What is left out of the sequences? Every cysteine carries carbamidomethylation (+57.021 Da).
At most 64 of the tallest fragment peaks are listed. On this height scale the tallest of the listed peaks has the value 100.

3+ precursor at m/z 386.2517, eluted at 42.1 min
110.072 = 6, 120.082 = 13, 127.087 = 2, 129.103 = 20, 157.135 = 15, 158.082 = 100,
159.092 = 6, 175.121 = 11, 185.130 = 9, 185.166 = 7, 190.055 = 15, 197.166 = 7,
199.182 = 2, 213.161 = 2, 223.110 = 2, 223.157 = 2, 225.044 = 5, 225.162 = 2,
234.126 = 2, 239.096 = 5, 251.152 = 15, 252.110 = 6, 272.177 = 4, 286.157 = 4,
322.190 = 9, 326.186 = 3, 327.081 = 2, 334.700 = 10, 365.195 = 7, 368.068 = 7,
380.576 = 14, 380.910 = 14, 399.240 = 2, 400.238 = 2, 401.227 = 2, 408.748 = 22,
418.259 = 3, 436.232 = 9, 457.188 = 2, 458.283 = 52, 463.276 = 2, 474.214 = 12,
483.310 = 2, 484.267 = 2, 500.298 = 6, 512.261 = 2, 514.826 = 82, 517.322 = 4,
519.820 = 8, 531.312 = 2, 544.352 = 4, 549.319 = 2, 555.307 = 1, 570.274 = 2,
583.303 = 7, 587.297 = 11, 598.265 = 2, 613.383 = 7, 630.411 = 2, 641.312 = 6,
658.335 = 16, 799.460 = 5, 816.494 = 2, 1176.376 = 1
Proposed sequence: KLVWIVSRR
Certainty: almost certain
Chemical formula: C54H93N17O11 | Share of listed intensity explained: 39% | Bonds covered: 7 of 8 | Protein: Cyclin-G2 (CCNG2, Q16589) | Residues: 267-275 | Protein's organism: Homo sapiens
Labelled peaks: y(1) 175.12 | y(3) 418.26 | y(4) 517.32 | y(5) 630.41 | y(6) 816.49 | y(6)++ 408.75 | y(7)++ 458.28 | y(8)++ 514.83 | y(3)-H2O 400.24 | y(3)-NH3 401.23 | y(4)-NH3 500.30 | y(5)-NH3 613.38 | y(6)-NH3 799.46 | b(2)-NH3 225.16 | b(8)-NH3++ 483.31 | precursor-NH3+++ 380.58 | internal LVW 399.24 | imm W 159.09 | precursor-NH3+++ iso1 380.91

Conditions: Taxonomy: Homo sapiens. The protein sample was treated with trypsin for digestion. The spectra were recorded with HCD fragmentation.